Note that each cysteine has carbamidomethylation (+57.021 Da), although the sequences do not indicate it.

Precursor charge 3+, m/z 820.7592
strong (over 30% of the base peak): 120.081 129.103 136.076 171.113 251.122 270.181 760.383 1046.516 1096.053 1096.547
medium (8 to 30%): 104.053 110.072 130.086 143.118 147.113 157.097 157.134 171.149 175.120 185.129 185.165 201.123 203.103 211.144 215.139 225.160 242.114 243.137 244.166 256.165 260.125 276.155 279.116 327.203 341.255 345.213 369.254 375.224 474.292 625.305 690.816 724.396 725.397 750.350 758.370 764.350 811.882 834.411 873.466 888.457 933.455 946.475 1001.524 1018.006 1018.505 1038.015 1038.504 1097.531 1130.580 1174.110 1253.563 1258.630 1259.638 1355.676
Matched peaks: y1 +K = 147.113 | y2 +E = 276.155 | y3 +V = 375.224 | y4 +V = 474.292 | y7 +GND = 760.383 | y8 +L = 873.466 | y9 +Q = 1001.524 | y10 +E = 1130.580 | y11 +Q = 1258.630 | y15(2+) = 888.457 | y18(2+) +GSD = 1018.006 | y19(2+) +G = 1046.516 | y20(2+) +V = 1096.053 | y22(2+) +GV = 1174.110 | b2 +IG = 171.113 | b3 +V = 270.181 | b4 +V = 369.254 | y1-H2O = 129.103 | y1-NH3 = 130.086 | y19-NH3(2+) = 1038.015 | a2 = 143.118 | a4 = 341.255 | internal GV = 157.097 | internal GVV = 256.165 | immonium F = 120.081 | y18(2+)+i = 1018.505 | y20(2+)+i = 1096.547 | y11+i = 1259.638
Ranking:
1. IGVVGGSDFEKLQEQLGNDVVEK - 99%
Modifications: none | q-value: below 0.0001 | From protein: Phosphomannomutase 2 (Pmm2, Q9Z2M7) | Residues: 37-59 | Measured neutral mass: 2459.256 Da

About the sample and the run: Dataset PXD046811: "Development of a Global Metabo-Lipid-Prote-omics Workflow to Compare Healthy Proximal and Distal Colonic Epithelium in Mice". Sample organism: Mus musculus. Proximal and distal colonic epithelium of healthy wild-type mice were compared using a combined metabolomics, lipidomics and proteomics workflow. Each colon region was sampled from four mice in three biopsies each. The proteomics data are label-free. The sample: genotype: wild type; health: healthy. Digestion was done with trypsin. Tandem mass spectra were obtained on Q Exactive HF-X by means of HCD fragmentation.